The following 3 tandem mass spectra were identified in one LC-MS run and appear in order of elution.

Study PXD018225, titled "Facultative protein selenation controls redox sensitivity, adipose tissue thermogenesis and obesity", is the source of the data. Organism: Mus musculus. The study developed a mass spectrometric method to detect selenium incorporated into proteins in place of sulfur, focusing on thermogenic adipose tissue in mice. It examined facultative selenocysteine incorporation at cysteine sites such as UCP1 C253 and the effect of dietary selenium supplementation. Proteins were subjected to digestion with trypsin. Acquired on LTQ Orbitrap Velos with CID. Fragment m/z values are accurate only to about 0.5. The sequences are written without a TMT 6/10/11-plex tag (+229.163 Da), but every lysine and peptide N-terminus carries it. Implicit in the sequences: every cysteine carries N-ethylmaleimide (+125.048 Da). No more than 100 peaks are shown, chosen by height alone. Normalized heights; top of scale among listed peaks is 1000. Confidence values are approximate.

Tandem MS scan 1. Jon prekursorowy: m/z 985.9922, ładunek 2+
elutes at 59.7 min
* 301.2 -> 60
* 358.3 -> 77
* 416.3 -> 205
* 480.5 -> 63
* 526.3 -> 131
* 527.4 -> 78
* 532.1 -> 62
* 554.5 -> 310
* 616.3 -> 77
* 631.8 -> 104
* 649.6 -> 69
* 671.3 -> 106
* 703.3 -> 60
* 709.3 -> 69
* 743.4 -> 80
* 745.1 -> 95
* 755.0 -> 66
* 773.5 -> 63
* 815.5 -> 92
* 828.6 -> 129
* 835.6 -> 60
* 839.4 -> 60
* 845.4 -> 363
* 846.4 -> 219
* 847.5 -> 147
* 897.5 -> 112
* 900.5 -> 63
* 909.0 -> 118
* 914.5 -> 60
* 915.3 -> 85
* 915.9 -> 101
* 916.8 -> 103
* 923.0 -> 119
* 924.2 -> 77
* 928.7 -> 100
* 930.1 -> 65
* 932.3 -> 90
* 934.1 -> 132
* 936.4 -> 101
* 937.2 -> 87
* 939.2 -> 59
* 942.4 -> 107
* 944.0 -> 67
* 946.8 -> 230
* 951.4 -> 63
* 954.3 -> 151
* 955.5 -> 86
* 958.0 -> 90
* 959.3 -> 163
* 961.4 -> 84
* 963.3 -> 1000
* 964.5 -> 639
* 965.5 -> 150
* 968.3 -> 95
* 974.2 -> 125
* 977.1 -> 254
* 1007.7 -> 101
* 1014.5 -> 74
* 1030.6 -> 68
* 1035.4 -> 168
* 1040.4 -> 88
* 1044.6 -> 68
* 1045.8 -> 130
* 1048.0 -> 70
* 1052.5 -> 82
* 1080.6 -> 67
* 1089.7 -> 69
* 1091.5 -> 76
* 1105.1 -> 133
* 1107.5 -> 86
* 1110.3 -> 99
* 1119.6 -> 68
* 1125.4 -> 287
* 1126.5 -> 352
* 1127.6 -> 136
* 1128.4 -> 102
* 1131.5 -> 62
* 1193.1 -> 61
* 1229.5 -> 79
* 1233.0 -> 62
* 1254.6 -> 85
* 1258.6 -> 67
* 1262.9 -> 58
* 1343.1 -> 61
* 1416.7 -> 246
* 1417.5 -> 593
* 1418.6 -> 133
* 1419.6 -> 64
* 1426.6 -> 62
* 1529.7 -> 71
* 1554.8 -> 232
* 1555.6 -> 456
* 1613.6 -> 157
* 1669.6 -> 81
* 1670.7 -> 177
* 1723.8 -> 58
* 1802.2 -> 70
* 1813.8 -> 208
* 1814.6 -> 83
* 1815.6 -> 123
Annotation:
m/z 416.3: y_3
m/z 845.4: y_7
m/z 1091.5: y_9
m/z 1416.7: y_11
m/z 835.6: y_14(2+)
m/z 301.2: b_1
m/z 358.3: b_2
m/z 554.5: b_4
m/z 1125.4: b_8
m/z 1554.8: b_12
m/z 1107.5: b_8-H2O
m/z 526.3: a_4
m/z 846.4: y_7 M+1
Suggested sequence: AGPVPCMDNTVDLQR selected as M+1 (prob. 0.95)
Explained intensity: 18%; Measured neutral mass: 1969.970 Da (M+1 peak); Order not shown by the fragments: P3-V4, P5-C6, M7-D8, N9-D12, L13-R15

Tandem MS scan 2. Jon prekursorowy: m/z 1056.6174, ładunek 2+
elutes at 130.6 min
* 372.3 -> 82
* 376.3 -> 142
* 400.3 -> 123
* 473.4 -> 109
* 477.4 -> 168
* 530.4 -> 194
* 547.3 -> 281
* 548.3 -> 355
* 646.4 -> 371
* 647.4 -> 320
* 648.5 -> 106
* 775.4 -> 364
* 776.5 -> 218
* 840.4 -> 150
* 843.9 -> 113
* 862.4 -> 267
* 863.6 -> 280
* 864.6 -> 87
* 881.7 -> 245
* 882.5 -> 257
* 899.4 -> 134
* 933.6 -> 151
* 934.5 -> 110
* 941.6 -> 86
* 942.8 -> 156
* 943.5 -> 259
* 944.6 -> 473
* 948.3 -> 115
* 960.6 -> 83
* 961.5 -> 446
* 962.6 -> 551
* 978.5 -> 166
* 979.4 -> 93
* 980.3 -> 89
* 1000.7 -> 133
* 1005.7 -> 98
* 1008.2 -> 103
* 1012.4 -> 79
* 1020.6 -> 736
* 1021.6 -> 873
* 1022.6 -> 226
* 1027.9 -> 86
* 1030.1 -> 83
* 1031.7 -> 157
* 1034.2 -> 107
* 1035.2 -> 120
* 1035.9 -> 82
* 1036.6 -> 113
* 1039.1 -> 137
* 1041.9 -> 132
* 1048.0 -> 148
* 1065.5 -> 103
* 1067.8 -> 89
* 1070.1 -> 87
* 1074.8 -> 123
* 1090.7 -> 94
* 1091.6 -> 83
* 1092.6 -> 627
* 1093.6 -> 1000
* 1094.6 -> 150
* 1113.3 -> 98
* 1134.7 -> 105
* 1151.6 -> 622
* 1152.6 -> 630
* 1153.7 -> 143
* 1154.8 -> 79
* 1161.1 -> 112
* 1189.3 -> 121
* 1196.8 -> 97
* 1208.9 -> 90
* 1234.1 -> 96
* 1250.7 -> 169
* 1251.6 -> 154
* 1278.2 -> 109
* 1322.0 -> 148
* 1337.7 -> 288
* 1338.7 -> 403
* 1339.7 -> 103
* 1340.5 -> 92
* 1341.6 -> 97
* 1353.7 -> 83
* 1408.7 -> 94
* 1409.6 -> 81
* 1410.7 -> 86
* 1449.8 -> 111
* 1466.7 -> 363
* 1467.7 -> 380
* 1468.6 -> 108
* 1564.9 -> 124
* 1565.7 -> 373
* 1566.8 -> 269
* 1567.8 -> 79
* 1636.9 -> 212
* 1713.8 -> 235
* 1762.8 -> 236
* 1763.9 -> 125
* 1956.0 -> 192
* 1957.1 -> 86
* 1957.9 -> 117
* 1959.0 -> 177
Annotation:
m/z 376.3: y_1
m/z 477.4: y_2
m/z 548.3: y_3
m/z 1020.6: y_7
m/z 1151.6: y_8
m/z 1250.7: y_9
m/z 1337.7: y_10
m/z 1466.7: y_11
m/z 1565.7: y_12
m/z 400.3: b_2
m/z 547.3: b_3
m/z 646.4: b_4
m/z 775.4: b_5
m/z 862.4: b_6
m/z 961.5: b_7
m/z 1092.6: b_8
m/z 1564.9: b_12
m/z 943.5: b_7-H2O
m/z 776.5: b_5 M+1
m/z 1251.6: y_9 M+1
m/z 1467.7: y_11 M+1
m/z 1566.8: y_12 M+1
Suggested sequence: GIFVQ(+0.98)SVMPYLVATK (prob. 0.99)
Mass error: +4.6 ppm; Explained intensity: 35%; Measured neutral mass: 2111.220 Da; Order not shown by the fragments: G1-I2, P9-V12

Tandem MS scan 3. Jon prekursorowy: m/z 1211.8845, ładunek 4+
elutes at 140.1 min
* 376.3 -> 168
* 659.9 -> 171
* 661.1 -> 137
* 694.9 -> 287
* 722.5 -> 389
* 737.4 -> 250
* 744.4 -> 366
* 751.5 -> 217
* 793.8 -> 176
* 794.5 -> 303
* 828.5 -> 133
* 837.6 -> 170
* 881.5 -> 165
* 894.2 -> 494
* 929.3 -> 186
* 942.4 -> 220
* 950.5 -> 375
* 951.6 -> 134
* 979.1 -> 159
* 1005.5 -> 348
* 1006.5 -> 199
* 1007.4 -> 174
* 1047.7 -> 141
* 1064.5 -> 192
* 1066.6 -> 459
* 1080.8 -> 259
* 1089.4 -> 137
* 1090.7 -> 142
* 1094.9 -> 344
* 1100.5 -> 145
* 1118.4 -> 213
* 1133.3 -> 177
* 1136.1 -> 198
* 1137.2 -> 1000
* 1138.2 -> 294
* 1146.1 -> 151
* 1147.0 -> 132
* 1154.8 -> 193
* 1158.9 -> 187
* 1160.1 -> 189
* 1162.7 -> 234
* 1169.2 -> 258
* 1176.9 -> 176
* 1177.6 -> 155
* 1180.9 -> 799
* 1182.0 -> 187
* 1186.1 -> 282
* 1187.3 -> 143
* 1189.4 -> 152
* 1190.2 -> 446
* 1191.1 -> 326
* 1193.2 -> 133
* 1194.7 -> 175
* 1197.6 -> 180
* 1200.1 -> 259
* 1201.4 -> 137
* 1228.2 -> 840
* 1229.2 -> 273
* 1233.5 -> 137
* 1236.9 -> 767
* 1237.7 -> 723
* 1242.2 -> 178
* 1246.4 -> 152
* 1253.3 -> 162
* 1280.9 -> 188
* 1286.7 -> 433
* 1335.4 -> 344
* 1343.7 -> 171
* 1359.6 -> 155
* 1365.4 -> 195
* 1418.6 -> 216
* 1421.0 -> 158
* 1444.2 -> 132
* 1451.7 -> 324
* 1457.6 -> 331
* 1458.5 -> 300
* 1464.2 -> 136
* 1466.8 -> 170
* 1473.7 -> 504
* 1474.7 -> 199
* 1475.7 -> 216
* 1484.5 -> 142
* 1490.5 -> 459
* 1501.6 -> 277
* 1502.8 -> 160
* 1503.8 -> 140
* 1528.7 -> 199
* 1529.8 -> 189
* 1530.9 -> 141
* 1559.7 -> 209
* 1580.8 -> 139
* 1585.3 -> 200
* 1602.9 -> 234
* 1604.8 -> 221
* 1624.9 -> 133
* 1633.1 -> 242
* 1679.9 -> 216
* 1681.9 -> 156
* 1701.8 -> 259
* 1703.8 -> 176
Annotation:
m/z 376.3: y_1
m/z 1005.5: y_6
m/z 1233.5: y_8
m/z 1418.6: y_10
m/z 1186.1: y_19(2+)
m/z 1473.7: b_9
m/z 737.4: b_9(2+)
m/z 837.6: b_11(2+)
m/z 894.2: b_12(2+)
m/z 1080.8: b_15(2+)
m/z 1137.2: b_16(2+)
m/z 1180.9: b_17(2+)
m/z 1236.9: b_18(2+)
m/z 1335.4: b_20(2+)
m/z 1585.3: b_25(2+)
m/z 1228.2: b_18-H2O(2+)
m/z 1343.7: y_9-H2O or y_32(3+)
m/z 1528.7: b_24(2+) or y_11-H2O
m/z 1006.5: y_6 M+1
m/z 1474.7: b_9 M+1
Suggested sequence: DLDQDGDKQLSLPEFISLPVGTVENQQGQDIDDNWVK selected as M+1 (prob. 0.85)
Explained intensity: 30%; Measured neutral mass: 4843.509 Da (M+1 peak); Order not shown by the fragments: D1-Q9, L10-S11, P13-F15, P19-V20, G21-N25, G28-Q29, D30-I31, D32-V36